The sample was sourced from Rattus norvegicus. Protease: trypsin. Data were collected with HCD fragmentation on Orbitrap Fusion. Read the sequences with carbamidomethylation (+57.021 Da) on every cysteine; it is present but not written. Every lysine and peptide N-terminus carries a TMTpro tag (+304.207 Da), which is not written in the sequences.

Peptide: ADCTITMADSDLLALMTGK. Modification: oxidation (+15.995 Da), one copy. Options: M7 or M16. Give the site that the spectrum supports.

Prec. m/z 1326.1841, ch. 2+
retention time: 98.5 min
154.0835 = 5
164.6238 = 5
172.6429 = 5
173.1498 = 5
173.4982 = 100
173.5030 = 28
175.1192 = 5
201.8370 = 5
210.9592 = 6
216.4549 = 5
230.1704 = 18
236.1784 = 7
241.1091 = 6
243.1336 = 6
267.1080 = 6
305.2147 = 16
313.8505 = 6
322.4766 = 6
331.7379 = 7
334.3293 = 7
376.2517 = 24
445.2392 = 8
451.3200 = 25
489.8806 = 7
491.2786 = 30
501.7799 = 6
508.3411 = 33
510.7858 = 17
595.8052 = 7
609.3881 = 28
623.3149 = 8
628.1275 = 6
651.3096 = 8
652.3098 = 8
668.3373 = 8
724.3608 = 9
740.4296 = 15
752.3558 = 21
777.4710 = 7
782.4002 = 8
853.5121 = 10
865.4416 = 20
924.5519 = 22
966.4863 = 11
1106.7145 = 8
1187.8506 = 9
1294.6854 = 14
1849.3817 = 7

The fragment evidence, y4 at 740.4296, y5 at 853.5121 and y6 at 924.5519, agrees with M7 but not with M16. Modified at M7: ADCTITM(+15.99)ADSDLLALMTGK.

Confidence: near certain
Ion assignments:
305.2147 whole tag
376.2517 b1
451.3200 y1
491.2786 b2
508.3411 y2
609.3881 y3
623.3149 a3
651.3096 b3
724.3608 a4
740.4296 y4
752.3558 b4
853.5121 y5
865.4416 b5
924.5519 y6
966.4863 b6